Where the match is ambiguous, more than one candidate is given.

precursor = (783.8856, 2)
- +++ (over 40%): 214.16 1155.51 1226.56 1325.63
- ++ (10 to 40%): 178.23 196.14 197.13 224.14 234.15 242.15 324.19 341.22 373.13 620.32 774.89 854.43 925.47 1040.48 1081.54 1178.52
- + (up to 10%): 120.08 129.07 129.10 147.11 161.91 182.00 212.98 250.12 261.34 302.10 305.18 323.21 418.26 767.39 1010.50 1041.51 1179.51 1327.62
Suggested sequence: QIVAN[+0.9840]DASFSDLASK
Chance of being right: 0.99
Competing matches: none
PTMs: deamidation on N5
Elemental formula: C67H107N17O26
Calculated mass: 1565.7573 Da
Bonds covered: 12 of 14
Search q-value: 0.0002
Species: Trichoplusia ni
Observed mass: 1565.757 Da
Annotation: [(120.08, "immonium F"), (129.10, "y1-H2O+"), (147.11, "y1+"), (214.16, "a2+"), (224.14, "b2-H2O+"), (234.15, "y2+"), (242.15, "b2+"), (302.10, "int AN[+0.9840]D"), (305.18, "y3+"), (323.21, "b3-H2O+"), (324.19, "b3-NH3+"), (341.22, "b3+"), (373.13, "int AN[+0.9840]DA"), (418.26, "y4+"), (620.32, "y6+"), (767.39, "y7+"), (774.89, "prec-H2O++"), (854.43, "y8+"), (925.47, "y9+"), (1040.48, "y10+"), (1155.51, "y11+"), (1226.56, "y12+"), (1325.63, "y13+")]

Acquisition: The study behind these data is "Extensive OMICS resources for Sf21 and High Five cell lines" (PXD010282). The study's record names Spodoptera frugiperda and Trichoplusia ni. The sample: strain: High Five; material: cells; extract: tryptic peptides, high pH reversed-phase prefractionated; method: MaxQuant Andromeda peak list, HCD FTMS. Enzymatic digestion was performed using trypsin. Where isotope peaks gave a fragment's charge, it was converted to its singly charged m/z.